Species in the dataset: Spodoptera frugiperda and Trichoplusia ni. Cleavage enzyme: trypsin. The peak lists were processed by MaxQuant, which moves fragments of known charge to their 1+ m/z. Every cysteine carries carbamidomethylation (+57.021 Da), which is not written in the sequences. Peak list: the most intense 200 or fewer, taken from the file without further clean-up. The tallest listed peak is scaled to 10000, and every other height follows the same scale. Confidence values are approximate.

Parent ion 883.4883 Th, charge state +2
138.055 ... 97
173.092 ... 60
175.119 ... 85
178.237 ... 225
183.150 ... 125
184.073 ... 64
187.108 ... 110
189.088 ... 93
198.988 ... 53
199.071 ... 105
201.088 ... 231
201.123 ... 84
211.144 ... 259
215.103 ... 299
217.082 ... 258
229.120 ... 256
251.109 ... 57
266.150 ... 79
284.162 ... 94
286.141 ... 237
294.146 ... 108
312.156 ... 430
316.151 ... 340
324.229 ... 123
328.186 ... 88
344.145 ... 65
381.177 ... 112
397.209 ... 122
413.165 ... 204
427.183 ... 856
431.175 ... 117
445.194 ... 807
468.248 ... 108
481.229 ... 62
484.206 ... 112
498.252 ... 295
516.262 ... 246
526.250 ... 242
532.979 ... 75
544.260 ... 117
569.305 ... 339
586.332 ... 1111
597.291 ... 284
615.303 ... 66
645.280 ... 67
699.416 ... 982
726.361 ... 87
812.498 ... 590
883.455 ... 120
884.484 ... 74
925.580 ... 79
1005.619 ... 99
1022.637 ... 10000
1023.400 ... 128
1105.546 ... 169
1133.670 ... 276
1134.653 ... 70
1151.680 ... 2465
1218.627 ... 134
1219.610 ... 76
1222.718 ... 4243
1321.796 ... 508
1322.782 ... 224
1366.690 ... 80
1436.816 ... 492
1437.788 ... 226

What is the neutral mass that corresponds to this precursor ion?
Take the m/z, subtract 1.00728, multiply what remains by 2, and you get 1764.962 Da.

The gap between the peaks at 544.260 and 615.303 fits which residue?
Here the gap is 71.043, a match for alanine (A) with its residue mass of 71.037.

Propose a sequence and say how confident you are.
ESIDVAEPIILPNLSR [very high, 99%]

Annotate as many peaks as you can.
  173.09 int(AE-28)
  175.12 y1
  183.15 int(PI-28)
  187.11 int(DV-28)
  189.09 a2
  199.07 b2-18
  201.09 int(AE)
  201.12 int(SI)
  211.14 int(PI)
  215.10 int(DV)
  217.08 b2
  229.12 int(ID)
  286.14 int(DVA)
  312.16 b3-18
  316.15 int(SID)
  324.23 int(PII)
  328.19 int(IDV)
  397.21 int(VAEP)
  427.18 b4-18
  445.19 b4
  526.25 b5-18
  544.26 b5
  569.31 y5-17
  586.33 y5
  597.29 b6-18
  615.30 b6
  699.42 y6
  812.50 y7
  925.58 y8
  1005.62 y9-17
  1022.64 y9
  1133.67 y10-18
  1134.65 y10-17
  1151.68 y10
  1222.72 y11
  1321.80 y12
  1436.82 y13

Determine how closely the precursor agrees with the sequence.
Referenced to the computed m/z of 883.4884, the error is -0.1 ppm.